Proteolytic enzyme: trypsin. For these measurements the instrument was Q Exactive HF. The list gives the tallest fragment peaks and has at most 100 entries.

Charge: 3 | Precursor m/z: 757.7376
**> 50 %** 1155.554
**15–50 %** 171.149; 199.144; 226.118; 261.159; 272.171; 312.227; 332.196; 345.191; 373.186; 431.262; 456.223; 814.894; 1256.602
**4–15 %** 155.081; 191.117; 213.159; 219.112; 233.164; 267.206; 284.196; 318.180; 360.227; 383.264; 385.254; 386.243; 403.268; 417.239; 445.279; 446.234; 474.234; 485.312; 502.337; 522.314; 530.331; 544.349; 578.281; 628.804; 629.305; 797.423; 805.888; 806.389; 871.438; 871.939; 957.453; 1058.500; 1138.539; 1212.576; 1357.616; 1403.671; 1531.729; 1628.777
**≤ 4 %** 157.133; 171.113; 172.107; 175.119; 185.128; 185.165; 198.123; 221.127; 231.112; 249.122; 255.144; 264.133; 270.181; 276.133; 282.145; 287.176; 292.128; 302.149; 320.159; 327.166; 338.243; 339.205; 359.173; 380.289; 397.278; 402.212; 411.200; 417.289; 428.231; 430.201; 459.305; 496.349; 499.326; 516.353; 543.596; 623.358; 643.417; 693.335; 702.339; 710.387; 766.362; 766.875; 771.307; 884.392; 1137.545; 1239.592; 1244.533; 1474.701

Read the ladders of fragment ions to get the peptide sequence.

Since the precursor at m/z 757.7376 has charge 3+, its neutral mass is 2270.191 Da.

Stepping through the y ions from the C-terminus, beginning from water plus a proton (19.018):
y1 175.119: +156.101 = R
y2 272.171: +97.052 = P
y3 385.254: +113.083 = L/I
y4 522.314: +137.060 = H
y5 623.358: +101.044 = T
y6 710.387: +87.029 = S
y7 797.423: +87.036 = S
y8 957.453: +160.030 = C(+57.02)
y9 1058.500: +101.047 = T
y10 1155.554: +97.054 = P
y11 1256.602: +101.048 = T
y12 1403.671: +147.069 = F
y13 1474.701: +71.030 = A
y14 1531.729: +57.028 = G
y15 1628.777: +97.048 = P
Last y ion to MH+: 642.42 = unidentified residues

b ions in order from the N-terminus, measured from a proton (1.007):
b2 199.144: +198.137 = maybe V + V
b3 312.227: +113.083 = L/I
b5 530.331: +218.104 = perhaps A + F (order unknown)
b6 643.417: +113.086 = L/I

Together the steps give [198.137]L[218.104]LPGAFTPTC[Carbamidomethyl]SSTHLPR, with each open stretch written as its mass. Mass does not tell L from I, so L stands for either.

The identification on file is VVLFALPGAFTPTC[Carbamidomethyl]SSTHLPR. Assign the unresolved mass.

VV accounts for the 198.137 gap (calc. 198.137).
FA accounts for the 218.104 gap (calc. 218.106).
The peptide's calculated mass is 2270.188 Da.

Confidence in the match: near certain
Ion assignments: 175.119 (y1), 272.171 (y2), 385.254 (y3), 522.314 (y4), 623.358 (y5), 710.387 (y6), 797.423 (y7), 957.453 (y8), 1058.500 (y9), 1155.554 (y10), 578.281 (y10++), 1256.602 (y11), 628.804 (y11++), 1403.671 (y12), 702.339 (y12++), 1474.701 (y13), 1531.729 (y14), 766.362 (y14++), 1628.777 (y15), 814.894 (y15++), 871.438 (y16++), 199.144 (b2), 312.227 (b3), 530.331 (b5), 643.417 (b6), 255.144 (y2-NH3), 1137.545 (y10-H2O), 693.335 (y12-H2O++), 805.888 (y15-H2O++), 171.149 (a2), 502.337 (a5), 155.081 (PG internal), 157.133 (AL-CO internal), 185.128 (AL internal), 185.165 (VL-CO internal), 191.117 (FA-CO internal), 213.159 (VL internal), 219.112 (FA internal), 221.127 (FT-CO internal), 226.118 (PGA internal), 231.112 (FT-H2O internal), 233.164 (LF-CO internal), 249.122 (FT internal), 261.159 (LF internal), 276.133 (GAF internal), 302.149 (AFT-H2O internal), 320.159 (AFT internal), 332.196 (LFA internal), 360.227 (VLF internal), 373.186 (PGAF internal), 431.262 (VLFA internal), 445.279 (LFAL internal), 474.234 (PGAFT internal), 629.305 (y11++ 13C), 806.389 (y15-H2O++ 13C), 871.939 (y16++ 13C)